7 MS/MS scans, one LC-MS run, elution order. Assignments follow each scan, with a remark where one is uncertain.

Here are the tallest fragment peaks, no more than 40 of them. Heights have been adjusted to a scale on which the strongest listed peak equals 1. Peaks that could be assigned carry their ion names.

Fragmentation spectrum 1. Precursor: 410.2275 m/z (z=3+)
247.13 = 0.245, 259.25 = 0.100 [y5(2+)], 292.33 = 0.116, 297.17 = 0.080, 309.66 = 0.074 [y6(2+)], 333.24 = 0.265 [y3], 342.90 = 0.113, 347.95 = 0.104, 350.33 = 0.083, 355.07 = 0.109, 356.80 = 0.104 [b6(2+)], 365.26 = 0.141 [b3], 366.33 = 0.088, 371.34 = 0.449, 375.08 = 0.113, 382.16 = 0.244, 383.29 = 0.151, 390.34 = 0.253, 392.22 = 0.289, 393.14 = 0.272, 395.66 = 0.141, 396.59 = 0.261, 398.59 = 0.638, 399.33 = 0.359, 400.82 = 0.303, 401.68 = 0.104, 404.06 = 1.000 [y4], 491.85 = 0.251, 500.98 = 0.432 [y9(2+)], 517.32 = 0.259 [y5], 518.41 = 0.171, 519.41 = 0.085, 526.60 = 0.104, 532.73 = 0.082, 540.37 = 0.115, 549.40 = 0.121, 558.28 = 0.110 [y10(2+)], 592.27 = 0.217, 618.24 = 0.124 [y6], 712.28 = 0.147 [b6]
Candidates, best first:
- LNHVFTLAADK, 99%
Molecular formula: C56H89N15O16
Error: -0.4 ppm
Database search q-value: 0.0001
Taxon: Chlamydomonas reinhardtii
Observed mass: 1227.661 Da

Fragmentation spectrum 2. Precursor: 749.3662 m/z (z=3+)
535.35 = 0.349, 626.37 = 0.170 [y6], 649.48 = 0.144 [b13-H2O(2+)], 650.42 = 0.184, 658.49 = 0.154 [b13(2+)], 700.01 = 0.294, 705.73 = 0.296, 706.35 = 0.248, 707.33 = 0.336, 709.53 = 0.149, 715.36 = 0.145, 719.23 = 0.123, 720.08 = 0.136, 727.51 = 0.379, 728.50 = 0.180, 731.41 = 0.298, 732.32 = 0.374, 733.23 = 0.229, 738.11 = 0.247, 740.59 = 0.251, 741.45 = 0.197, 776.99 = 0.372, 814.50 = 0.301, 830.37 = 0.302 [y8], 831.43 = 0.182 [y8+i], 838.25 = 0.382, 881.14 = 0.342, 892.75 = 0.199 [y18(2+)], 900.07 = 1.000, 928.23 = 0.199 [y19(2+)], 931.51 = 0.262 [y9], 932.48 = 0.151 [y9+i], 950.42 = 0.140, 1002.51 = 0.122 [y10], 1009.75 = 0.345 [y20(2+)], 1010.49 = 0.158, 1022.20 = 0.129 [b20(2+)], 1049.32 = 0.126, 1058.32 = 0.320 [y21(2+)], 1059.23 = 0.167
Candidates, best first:
- MPYAGRPPMAATATGFGEVHGK, 90%
Molecular formula: C99H152N28O28S2
Error: -0.2 ppm
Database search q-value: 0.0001
Taxon: Chlamydomonas reinhardtii
Observed mass: 2245.077 Da

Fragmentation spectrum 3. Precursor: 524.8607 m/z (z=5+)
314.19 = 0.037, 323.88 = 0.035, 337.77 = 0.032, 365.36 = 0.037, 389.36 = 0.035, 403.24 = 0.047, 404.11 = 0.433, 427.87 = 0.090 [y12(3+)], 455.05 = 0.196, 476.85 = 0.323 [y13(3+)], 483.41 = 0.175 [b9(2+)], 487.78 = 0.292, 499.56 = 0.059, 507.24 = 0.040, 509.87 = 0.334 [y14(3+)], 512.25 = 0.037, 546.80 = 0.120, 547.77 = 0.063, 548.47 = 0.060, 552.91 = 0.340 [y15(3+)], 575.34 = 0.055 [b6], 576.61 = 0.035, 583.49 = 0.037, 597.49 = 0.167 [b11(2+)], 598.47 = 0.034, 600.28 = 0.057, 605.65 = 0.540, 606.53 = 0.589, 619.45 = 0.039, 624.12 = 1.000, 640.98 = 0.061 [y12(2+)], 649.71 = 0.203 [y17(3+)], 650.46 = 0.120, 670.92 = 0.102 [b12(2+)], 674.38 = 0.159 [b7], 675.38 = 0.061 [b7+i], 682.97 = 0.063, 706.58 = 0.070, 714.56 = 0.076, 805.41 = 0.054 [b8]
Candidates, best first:
- GAPHVLVMC(cam)EVFAPDGKPHSTNTR, 90%
Molecular formula: C113H178N34O34S2
Error: -0.6 ppm
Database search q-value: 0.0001
Observed mass: 2619.267 Da

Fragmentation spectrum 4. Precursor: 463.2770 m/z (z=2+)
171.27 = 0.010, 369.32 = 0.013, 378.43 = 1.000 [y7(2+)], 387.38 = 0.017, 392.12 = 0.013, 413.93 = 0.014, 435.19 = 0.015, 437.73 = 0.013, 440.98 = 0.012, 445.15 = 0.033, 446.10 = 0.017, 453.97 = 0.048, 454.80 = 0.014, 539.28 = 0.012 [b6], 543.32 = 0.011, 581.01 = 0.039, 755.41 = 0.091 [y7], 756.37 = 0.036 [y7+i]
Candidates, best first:
- GLPDGVVLR, 98%
Molecular formula: C41H72N12O12
Error: +0.2 ppm
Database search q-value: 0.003
Observed mass: 924.539 Da

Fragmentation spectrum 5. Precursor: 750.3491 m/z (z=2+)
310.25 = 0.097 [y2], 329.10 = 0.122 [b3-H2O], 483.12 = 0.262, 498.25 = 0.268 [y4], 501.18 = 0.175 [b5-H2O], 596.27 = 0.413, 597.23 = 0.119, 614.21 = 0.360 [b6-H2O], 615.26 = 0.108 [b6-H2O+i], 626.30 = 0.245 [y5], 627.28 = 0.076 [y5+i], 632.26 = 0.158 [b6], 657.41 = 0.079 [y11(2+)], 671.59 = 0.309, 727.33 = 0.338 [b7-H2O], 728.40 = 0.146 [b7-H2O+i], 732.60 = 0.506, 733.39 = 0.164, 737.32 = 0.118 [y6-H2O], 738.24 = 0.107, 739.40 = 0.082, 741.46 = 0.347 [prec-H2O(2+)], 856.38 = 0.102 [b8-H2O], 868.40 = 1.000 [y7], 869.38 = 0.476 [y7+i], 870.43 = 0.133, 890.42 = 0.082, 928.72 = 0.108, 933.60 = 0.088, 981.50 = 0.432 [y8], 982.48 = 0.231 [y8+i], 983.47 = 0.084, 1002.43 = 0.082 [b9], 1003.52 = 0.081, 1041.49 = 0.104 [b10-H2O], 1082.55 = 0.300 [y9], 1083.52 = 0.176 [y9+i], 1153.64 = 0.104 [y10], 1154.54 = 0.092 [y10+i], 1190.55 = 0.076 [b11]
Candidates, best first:
- EGC(cam)ATIIEQGMYK, 99%
Molecular formula: C63H102N16O22S2
Error: +2.7 ppm
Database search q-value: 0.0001
Taxon: Chlamydomonas reinhardtii
Observed mass: 1498.684 Da

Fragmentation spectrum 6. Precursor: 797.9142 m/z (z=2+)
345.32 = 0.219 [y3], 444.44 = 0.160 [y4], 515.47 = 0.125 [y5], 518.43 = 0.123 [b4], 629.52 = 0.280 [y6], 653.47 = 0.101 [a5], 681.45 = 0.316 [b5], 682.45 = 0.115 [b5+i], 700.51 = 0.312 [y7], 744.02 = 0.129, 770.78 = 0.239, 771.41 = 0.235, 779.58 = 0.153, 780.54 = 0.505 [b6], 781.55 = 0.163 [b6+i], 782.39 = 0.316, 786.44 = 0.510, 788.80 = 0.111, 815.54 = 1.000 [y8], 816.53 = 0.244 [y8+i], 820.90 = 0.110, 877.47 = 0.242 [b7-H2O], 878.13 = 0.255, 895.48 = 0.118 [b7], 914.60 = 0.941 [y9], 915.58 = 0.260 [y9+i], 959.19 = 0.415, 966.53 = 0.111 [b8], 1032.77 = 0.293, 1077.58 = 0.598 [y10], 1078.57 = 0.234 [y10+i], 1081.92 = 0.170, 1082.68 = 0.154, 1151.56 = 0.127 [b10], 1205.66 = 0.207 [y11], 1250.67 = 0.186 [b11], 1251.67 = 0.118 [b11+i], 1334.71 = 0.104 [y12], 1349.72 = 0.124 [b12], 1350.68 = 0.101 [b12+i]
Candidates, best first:
- LFEQYVDANAVVAR, 99%
Molecular formula: C72H111N19O22
Error: -0.8 ppm
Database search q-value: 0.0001
Taxon: Chlamydomonas reinhardtii
Observed mass: 1593.814 Da

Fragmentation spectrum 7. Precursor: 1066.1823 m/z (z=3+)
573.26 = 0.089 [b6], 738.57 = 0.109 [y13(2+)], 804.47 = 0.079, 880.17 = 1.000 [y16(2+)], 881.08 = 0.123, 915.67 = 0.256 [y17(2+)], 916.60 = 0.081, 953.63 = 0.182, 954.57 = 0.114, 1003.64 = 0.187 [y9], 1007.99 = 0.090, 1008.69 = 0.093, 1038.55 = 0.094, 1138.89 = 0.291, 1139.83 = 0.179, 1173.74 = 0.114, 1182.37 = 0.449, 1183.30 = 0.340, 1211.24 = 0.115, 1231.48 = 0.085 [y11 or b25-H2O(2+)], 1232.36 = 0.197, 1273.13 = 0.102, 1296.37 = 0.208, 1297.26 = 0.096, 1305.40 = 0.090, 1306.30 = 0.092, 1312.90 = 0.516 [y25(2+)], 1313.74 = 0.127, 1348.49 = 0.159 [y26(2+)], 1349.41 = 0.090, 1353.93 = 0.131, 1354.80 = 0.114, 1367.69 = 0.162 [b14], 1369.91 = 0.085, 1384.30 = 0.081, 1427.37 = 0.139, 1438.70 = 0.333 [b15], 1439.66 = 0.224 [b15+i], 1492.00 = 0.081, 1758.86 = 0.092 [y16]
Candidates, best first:
- (ac)-SDGEAAPVVVEEAAAPGEPM(ox)DINTAVQMVLK, 70%
- (ac)-SDGEAAPVVVEEAAAPGEPMDINTAVQM(ox)VLK, 20%
The site of the modification is ambiguous.
Taxon: Chlamydomonas reinhardtii
Observed mass: 3195.525 Da

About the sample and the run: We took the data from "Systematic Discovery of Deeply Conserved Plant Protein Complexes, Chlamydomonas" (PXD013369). Organism(s): Chlamydomonas reinhardtii. The proteins had been digested by trypsin. Frag. method: CID. Low-resolution MS/MS; allow 0.5 m/z on fragment masses.